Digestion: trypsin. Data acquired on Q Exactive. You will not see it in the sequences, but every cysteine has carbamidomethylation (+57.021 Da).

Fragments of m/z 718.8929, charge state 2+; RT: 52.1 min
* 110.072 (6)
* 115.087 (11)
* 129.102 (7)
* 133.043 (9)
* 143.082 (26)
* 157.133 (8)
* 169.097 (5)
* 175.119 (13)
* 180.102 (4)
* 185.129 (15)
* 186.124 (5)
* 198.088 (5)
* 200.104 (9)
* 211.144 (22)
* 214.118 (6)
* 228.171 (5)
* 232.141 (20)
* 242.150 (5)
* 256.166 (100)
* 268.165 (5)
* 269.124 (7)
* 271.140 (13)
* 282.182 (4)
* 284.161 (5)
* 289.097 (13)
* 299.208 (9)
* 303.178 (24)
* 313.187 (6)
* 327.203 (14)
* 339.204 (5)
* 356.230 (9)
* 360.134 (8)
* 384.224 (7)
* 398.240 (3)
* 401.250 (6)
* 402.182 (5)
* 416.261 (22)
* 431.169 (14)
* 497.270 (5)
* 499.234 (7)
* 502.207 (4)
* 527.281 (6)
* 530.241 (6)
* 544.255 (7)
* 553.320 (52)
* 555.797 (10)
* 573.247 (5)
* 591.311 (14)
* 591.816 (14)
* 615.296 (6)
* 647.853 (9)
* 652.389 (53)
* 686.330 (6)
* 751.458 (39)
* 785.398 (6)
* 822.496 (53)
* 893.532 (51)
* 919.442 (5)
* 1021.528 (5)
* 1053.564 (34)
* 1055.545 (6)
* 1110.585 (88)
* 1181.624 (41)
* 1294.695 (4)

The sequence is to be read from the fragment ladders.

At charge 2+, a precursor m/z of 718.8929 gives a neutral mass of 1435.771 Da.

Stepping through the y ions from the C-terminus, beginning from water plus a proton (19.018):
y1 175.119: +156.101 = R
y2 232.141: +57.022 = G
y3 303.178: +71.037 = A
y4 416.261: +113.083 = L/I
y5 553.320: +137.059 = H
y6 652.389: +99.069 = V
y7 751.458: +99.069 = V
y8 822.496: +71.038 = A
y9 893.532: +71.036 = A
y10 1053.564: +160.032 = C(+57.02)
y11 1110.585: +57.021 = G
y12 1181.624: +71.039 = A
y13 1294.695: +113.071 = L/I
Subtract the last y ion from the whole peptide (MH+): 142.08 = a mass that would fit A + A

b series from the N-terminal end, starting value H+ (1.007):
b2 143.082: +142.075 = a mass that would fit A + A
b3 256.166: +113.084 = L/I
b4 327.203: +71.037 = A
b5 384.224: +57.021 = G
b6 544.255: +160.031 = C(+57.02)
b7 615.296: +71.041 = A
b8 686.330: +71.034 = A
b9 785.398: +99.068 = V
b11 1021.528: +236.130 = tentatively H + V, order unknown

The steps fix [142.075 Da]LAGCAAVVHLAGR, where a mass stands for residues that they leave open. Read L as L or I.

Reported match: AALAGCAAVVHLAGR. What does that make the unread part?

142.075 = AA (calculated 142.074)
Total: 1435.772 Da calculated, 1435.771 Da from the precursor.

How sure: very strong
Peak annotations: {"110.072": "imm(H)", "115.087": "a2", "133.043": "imm(C(cam))", "143.082": "b2", "157.133": "internal-AL-CO", "175.119": "y1", "185.129": "internal-AL", "228.171": "a3", "232.141": "y2", "242.150": "internal-LAG", "256.166": "b3", "289.097": "internal-AGC", "299.208": "a4", "303.178": "y3", "313.187": "internal-ALAG", "327.203": "b4", "356.230": "a5", "360.134": "internal-AGCA", "384.224": "b5", "402.182": "internal-LAGC", "416.261": "y4", "527.281": "y10++", "544.255": "b6", "553.320": "y5", "555.797": "y11++", "591.311": "y12++", "591.816": "y12++ isotope", "615.296": "b7", "647.853": "y13++", "652.389": "y6", "686.330": "b8", "751.458": "y7", "785.398": "b9", "822.496": "y8", "893.532": "y9", "1021.528": "b11", "1053.564": "y10", "1110.585": "y11", "1181.624": "y12", "1294.695": "y13"}